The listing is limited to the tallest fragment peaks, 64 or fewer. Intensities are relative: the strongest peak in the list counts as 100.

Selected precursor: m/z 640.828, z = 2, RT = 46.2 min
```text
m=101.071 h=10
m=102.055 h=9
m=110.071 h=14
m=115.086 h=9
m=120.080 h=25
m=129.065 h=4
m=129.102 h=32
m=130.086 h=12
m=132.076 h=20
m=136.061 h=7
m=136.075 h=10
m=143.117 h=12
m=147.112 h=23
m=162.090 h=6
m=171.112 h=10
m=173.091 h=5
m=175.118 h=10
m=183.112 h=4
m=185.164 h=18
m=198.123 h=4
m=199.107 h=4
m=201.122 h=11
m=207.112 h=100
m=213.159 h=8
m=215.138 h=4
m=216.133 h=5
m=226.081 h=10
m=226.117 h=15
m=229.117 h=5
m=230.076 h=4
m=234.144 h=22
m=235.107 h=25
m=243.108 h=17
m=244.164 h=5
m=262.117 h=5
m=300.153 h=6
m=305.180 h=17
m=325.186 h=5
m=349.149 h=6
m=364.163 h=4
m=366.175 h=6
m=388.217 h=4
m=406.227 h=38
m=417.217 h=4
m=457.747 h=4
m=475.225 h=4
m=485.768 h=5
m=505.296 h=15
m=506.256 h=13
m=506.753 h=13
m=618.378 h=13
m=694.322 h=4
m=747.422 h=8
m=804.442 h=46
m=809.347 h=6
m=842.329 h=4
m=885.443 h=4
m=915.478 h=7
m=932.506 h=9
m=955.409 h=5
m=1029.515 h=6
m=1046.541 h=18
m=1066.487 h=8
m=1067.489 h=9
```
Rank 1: SFNQGELVTASK
Match probability: 0.99
Lower-ranked matches: none
PTMs: none; Calculated mass: 1279.6408 Da; Intensity explained: 68%; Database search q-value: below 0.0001; From protein: Alpha-adducin (ADD1, A0A671VZS0); Protein positions: 531-542; Order not shown by the fragments: S1-F2
Fragment matches:
207.112 → a2
804.442 → y8
406.227 → y4
129.102 → y1-H2O
120.080 → F immonium
235.107 → b2
147.112 → y1
234.144 → y2
185.164 → internal-LV-CO
1046.541 → y10
243.108 → internal-NQ
305.180 → y3
505.296 → y5
618.378 → y6
130.086 → y1-NH3
201.122 → internal-VT
101.071 → Q immonium
932.506 → y9
102.055 → E immonium
747.422 → y7
213.159 → internal-LV
915.478 → y9-NH3
349.149 → b3
300.153 → internal-GEL
173.091 → internal-TA
216.133 → y2-H2O
262.117 → internal-FN
183.112 → internal-VT-H2O
388.217 → y4-H2O
457.747 → y9-H2O^2

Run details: The sample derives from Sparus aurata. Sample conditions: material: skin mucus; treatment: hypoxia. For digestion, trypsin was used. Measurements were performed with Q Exactive as the instrument.